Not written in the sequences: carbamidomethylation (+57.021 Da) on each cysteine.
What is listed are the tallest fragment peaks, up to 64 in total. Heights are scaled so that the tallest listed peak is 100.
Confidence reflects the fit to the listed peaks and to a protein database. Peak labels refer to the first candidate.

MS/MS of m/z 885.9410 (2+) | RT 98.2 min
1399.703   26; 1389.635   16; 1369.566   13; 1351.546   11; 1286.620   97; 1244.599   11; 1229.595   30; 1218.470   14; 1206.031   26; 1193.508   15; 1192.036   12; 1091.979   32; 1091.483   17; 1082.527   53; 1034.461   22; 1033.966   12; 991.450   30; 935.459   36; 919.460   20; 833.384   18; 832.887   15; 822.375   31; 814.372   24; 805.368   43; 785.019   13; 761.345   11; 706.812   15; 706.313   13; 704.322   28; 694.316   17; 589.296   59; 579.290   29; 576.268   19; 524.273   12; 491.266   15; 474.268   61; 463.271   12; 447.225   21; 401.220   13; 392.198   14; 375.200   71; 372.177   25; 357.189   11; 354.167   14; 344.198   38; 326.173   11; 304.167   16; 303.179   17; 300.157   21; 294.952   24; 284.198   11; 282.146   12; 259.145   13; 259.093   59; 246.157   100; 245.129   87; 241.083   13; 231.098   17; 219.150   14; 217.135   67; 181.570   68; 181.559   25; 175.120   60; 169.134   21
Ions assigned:
* 175.12 = y1 +R
* 303.18 = y2 +Q
* 579.29 = y4 +FE
* 694.32 = y5 +D
* 822.38 = y6 +Q
* 935.46 = y7 +I
* 1082.53 = y8 +F
* 1229.60 = y9 +F
* 1286.62 = y10 +G
* 1399.70 = y11 +L
* 259.09 = b2 +EE
* 372.18 = b3 +L
* 241.08 = b2-H2O
* 354.17 = b3-H2O
* 524.27 = b5-H2O
* 231.10 = a2
* 284.20 = int LLG
Best match: EELLGFFIQDFEQR
Confidence: confident, 99%
Modified residues: none; Calculated monoisotopic mass: 1769.8625 Da; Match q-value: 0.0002; Residues the ladder does not order: F11-E12

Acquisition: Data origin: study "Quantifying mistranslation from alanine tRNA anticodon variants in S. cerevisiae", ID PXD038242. The sample under study is from Saccharomyces cerevisiae. Cleaved with trypsin. Mass spectrometer Orbitrap Eclipse, fragmentation HCD.